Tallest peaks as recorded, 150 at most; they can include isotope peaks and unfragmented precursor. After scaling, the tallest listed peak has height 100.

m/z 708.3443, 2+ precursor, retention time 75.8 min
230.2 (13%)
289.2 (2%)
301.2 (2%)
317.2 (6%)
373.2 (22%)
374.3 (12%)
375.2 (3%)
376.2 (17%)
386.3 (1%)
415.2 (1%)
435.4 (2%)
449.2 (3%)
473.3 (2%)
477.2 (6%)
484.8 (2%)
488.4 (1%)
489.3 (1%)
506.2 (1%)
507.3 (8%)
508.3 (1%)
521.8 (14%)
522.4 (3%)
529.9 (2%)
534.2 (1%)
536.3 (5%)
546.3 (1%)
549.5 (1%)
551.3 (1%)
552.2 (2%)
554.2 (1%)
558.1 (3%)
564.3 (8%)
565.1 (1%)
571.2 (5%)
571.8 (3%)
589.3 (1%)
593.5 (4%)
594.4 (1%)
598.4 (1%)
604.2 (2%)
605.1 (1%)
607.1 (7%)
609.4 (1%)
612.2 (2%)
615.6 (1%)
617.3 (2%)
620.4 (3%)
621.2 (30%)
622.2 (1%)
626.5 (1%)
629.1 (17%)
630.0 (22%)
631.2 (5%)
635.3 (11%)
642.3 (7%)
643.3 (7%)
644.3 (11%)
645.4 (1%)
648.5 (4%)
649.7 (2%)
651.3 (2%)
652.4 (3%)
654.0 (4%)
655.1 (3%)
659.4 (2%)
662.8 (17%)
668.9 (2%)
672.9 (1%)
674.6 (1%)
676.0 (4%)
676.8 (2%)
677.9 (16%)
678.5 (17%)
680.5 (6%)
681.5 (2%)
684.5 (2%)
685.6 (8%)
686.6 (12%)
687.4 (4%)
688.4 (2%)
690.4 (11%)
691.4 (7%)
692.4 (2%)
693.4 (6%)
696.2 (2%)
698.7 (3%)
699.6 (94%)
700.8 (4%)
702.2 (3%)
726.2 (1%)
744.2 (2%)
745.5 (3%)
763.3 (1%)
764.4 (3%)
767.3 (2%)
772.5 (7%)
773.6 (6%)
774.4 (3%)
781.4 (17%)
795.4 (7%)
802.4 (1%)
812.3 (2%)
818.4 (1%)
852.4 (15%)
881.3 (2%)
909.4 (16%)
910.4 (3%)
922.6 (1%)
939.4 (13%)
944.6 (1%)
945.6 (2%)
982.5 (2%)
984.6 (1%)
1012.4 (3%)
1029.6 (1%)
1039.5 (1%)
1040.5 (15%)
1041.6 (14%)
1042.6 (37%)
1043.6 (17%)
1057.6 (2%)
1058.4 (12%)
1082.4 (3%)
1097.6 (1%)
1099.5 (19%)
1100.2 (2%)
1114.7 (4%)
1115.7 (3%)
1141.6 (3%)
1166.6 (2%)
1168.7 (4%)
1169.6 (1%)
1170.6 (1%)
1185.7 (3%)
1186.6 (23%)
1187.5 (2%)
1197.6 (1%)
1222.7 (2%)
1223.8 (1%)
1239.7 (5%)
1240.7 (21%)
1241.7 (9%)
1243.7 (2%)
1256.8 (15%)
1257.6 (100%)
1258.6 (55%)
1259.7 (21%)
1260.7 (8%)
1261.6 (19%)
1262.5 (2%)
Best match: [TMT6plex]-SC[Carbamidomethyl]SAC[Carbamidomethyl]NMK[TMT6plex]
Probability: 99%
Competing matches: none
Formula: C50[13C]8H100N14[15N]2O18S3 | Calculated mass: 1414.6773 Da | Share of listed intensity explained: 28% | Bond coverage: 7 of 7 | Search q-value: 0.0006 | Species: Rattus norvegicus | Neutral mass: 1414.674 Da
Labelled peaks: a_1 = 289.2; b_1 = 317.2; y_1 = 376.2; a_2 = 449.2; b_2 = 477.2; y_2 = 507.3; y_2 isotope = 508.3; a_3 = 536.3; b_3 = 564.3; b_4-H2O = 617.3; y_3 = 621.2; y_3 isotope = 622.2; b_4 = 635.3; parent-H2O++ = 699.6; y_4-NH3 = 764.4; a_5 = 767.3; y_4 = 781.4; b_5 = 795.4; y_5 = 852.4; b_6 = 909.4; b_6 isotope = 910.4; y_6 = 939.4; a_7 = 1012.4; b_7 = 1040.5; y_7-NH3 = 1082.4; y_7 = 1099.5

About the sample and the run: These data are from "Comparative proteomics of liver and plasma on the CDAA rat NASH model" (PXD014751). The material is from Rattus norvegicus. Sample details: strain: Han Wistar (RjHan:WI); time: 12 weeks on diet; diet: CDAA and CSAA animals mixed in one TMT plex. Proteins were digested with trypsin. Instrument and fragmentation method: Orbitrap Fusion Lumos, CID. MS2 resolution: low (0.5 m/z tolerance).